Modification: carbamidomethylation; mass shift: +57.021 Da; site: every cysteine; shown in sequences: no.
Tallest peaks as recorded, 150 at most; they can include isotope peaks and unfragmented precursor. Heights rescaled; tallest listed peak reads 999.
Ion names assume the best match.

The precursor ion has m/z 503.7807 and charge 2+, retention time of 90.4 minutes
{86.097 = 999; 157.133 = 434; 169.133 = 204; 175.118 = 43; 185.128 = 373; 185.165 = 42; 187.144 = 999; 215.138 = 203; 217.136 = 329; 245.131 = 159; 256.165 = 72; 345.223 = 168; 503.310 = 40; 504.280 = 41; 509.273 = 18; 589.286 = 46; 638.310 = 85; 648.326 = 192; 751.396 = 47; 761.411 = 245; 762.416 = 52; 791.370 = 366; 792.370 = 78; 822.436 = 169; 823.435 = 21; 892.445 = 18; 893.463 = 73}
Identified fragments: 509.273 y4+, 638.310 y5+ +E, 751.396 y6+ +L, 822.436 y7+ +A, 893.463 y8+ +A, 185.128 b2+ +LA, 256.165 b3+ +A, 157.133 a2+, 86.097 imm. L/I, 823.435 y7+ 13C
Proposed peptides:
1) LAALEYAQK (0.99)
Modifications: none | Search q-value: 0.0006 | Species: Pseudomonas putida | Residues whose order the peaks leave open: Y6-K9

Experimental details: The sample was sourced from Pseudomonas putida KT2440. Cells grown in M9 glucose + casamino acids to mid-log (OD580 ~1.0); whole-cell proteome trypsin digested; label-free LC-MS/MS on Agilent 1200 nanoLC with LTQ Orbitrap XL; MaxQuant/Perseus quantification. Sample conditions: strain: PaW85 (KT2440 isogenic); material: whole cells; genotype: truA deletion; medium: M9 glucose + casamino acids; time: mid-log phase. The proteins were cleaved with trypsin. Tandem mass spectra were obtained on LTQ Orbitrap XL.